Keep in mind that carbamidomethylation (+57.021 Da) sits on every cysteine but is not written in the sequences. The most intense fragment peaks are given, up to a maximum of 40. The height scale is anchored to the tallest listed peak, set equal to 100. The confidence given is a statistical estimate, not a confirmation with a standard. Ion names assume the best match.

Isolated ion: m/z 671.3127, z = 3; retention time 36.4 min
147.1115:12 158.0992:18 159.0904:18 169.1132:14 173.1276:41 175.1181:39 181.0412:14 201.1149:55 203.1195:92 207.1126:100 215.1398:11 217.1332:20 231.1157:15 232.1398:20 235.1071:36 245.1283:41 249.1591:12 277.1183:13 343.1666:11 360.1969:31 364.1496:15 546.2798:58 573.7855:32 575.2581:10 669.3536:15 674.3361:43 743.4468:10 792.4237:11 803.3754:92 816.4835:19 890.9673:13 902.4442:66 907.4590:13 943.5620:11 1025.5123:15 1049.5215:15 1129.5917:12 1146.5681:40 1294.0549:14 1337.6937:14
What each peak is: Imm-W at 159.09, y1 at 175.12, a2 at 207.11, int PF-CO at 217.13, y2 at 232.14, b2 at 235.11, int PF at 245.13, int FE at 277.12, y3-NH3 at 343.17, y3 at 360.20, b3 at 364.15, y4 at 546.28, y9^2 at 573.79, y5 at 674.34, y6 at 803.38, y7 at 902.44, y8 at 1049.52, y9 at 1146.57
Putative IDs:
- SFESEAGASPFVEQWQGR (confident)
Formula: C89H126N24O30
Theoretical neutral mass: 2010.9072 Da
Mass error: +4.5 ppm
Cleavages seen: 11 of 17
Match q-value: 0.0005
Measured neutral mass: 2010.916 Da
Order taken from the database: S1-F2, S4-S9

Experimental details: Sample organism: Musa AAB Group. Experimental condition: material: fruit pulp; extract: phenol extraction, ammonium acetate precipitation, tryptic digest. Proteins were subjected to digestion with trypsin. The data come from Q Exactive.